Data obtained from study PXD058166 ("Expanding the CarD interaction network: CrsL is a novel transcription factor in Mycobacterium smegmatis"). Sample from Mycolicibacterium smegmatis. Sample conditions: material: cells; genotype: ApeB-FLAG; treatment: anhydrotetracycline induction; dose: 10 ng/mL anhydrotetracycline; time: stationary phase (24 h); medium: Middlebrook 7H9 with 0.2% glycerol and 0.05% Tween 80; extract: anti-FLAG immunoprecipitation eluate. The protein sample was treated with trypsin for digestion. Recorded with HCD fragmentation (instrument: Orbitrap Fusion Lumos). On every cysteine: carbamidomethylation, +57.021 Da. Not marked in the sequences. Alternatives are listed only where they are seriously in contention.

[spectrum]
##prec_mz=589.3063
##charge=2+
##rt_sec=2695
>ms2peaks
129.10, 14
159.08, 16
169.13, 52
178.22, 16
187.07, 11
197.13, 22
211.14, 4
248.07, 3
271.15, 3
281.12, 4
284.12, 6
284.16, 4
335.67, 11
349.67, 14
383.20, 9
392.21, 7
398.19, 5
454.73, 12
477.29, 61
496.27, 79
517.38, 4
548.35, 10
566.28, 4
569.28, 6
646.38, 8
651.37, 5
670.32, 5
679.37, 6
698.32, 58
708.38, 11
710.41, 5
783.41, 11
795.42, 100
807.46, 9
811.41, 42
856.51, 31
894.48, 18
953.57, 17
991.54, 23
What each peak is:
mz,ion
548.35,y_4
708.38,y_5
795.42,y_6
894.48,y_7
991.54,y_8
496.27,y_8^2
187.07,b_2
284.12,b_3
159.08,a_2
284.16,internal PVS
First choice: GEPVSCFLLR
Estimated probability: 99%
Molecular formula: C52H84N14O15S
Calculated mass: 1176.5961 Da
Protein's organism: Mycolicibacterium smegmatis
Neutral mass: 1176.598 Da